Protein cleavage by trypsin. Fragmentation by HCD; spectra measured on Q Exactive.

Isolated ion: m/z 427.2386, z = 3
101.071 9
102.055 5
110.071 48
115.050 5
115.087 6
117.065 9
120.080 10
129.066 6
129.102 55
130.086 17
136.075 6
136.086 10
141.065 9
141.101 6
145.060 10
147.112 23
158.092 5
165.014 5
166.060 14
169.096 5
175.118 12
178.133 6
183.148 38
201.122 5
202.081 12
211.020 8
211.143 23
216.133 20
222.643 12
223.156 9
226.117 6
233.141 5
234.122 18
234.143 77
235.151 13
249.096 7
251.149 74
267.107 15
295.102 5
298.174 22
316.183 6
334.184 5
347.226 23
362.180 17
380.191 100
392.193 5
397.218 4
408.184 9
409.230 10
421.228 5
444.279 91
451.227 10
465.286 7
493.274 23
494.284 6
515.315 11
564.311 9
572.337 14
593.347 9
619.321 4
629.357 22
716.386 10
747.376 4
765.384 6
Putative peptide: LHEIASGGAPLSK
Estimated confidence: 0.99
Competing matches: none close
Modified residues: none
Formula: C56H94N16O18
Monoisotopic mass: 1278.6932 Da
Matched intensity: 82%
Backbone bonds with an ion: 11 of 12
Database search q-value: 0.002
Residues the ladder does not order: L1-H2
Peak identities:
mz,ion
147.112,y1+
234.143,y2+
347.226,y3+
444.279,y4+
222.643,y4++
515.315,y5+
572.337,y6+
629.357,y7+
716.386,y8+
251.149,b2+
380.191,b3+
493.274,b4+
564.311,b5+
765.384,b8+
129.102,y1-H2O+
130.086,y1-NH3+
216.133,y2-H2O+
233.141,b2-H2O+
362.180,b3-H2O+
747.376,b8-H2O+
223.156,a2+
421.228,parent-H2O+++
101.071,internal GA-CO
115.050,internal GG
117.065,internal SG-CO
129.066,internal GA
141.101,internal AP-CO
145.060,internal SG
169.096,internal AP
183.148,internal PL-CO
201.122,internal LS
202.081,internal SGG
211.143,internal PL
226.117,internal GAP
249.096,internal HE-H2O
267.107,internal HE
298.174,internal PLS
451.227,internal HEIA
102.055,imm. E
110.071,imm. H